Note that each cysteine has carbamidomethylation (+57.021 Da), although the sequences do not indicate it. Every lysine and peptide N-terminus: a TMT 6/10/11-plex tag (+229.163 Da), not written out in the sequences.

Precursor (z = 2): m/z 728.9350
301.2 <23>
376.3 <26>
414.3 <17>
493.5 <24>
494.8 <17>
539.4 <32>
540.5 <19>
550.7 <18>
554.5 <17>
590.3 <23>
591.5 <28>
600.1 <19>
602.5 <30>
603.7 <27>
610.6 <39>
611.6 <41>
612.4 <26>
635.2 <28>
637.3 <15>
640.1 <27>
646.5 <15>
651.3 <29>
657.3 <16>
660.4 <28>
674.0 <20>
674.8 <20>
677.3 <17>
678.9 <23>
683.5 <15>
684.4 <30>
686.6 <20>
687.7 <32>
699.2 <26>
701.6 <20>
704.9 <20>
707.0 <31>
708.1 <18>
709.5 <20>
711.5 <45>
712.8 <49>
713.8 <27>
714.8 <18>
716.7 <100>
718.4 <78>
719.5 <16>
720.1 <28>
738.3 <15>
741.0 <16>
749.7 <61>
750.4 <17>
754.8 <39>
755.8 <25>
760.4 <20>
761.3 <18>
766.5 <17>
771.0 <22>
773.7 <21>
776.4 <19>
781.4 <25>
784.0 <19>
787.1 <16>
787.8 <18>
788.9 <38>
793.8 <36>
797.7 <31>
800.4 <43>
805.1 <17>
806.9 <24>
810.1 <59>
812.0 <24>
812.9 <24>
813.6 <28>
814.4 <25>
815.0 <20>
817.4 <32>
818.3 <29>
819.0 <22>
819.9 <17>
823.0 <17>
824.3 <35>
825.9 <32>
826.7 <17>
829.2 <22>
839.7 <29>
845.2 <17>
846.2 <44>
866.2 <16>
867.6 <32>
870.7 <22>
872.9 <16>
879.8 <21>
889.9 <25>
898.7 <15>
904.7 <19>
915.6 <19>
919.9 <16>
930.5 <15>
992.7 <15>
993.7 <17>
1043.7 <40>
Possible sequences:
1. ALLLAQWAWR - favoured
Neutral mass: 1455.855 Da
Fragment annotation: [(711.5, "b5"), (1043.7, "y8"), (817.4, "y6"), (839.7, "b6"), (720.1, "precursor-H2O^2"), (301.2, "b1"), (414.3, "b2"), (930.5, "y7")]

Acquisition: Organism: Mus musculus. Sample details: strain: RAW 264.7; material: macrophage cells; extract: streptavidin enrichment of probe-crosslinked proteins. Protein cleavage by trypsin. Tandem mass spectra were obtained by CID. Fragment masses are of low resolution, good to about 0.5 m/z.